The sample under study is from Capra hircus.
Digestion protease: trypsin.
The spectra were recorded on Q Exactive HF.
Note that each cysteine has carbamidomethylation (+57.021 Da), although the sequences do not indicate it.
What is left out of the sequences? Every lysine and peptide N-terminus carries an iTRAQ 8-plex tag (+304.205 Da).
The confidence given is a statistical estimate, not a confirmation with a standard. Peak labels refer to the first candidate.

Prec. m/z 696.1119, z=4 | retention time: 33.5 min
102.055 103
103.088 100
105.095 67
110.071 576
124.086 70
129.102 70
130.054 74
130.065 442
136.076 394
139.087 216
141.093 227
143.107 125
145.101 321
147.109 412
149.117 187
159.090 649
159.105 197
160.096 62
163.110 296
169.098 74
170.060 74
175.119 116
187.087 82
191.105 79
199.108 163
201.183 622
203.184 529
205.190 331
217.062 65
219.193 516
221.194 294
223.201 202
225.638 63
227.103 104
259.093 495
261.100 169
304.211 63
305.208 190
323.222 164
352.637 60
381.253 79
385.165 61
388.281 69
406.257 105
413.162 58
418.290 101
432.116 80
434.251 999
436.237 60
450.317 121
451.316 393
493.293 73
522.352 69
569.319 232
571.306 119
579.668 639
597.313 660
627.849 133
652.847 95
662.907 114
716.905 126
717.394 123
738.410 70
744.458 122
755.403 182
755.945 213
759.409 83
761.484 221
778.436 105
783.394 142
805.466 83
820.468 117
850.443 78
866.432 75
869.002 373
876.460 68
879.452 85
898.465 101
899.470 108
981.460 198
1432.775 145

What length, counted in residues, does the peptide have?
15 residues long.

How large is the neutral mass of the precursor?
It is 2780.418 Da, since (m/z − 1.00728) × 4 gives that value.

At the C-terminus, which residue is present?
Lysine [K].

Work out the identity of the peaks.
y1 451.316, y2++ 304.211, y4 761.484, y4++ 381.253, y6++ 662.907, y8++ 755.945, y9++ 820.468, y10++ 869.002, y10+++ 579.668, b1 434.251, b2 597.313, b3 783.394, y4-NH3 744.458, b4-CH4SO 866.432, b5-CH4SO 981.460, a1 406.257, a2 569.319, a3 755.403, PEGE internal 413.162, immonium E 102.055, immonium Y 136.076, immonium W 159.090, immonium W isotope 160.096

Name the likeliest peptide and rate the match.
{"EYWM(ox)DPEGEMKPGRK": "secure"}

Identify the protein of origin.
Activated RNA polymerase II transcriptional coactivator p15 (A0A8C2RUE8), residues 135 to 149 (other genes whose proteins hold it: 2).

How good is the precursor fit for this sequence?
Error in ppm: -7.5 (calculated m/z 696.1171).

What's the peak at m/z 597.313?
Ion b2 is the peak at m/z 597.313: the first 2 residues (EY), charge 1+.

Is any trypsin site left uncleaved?
1, located after R14.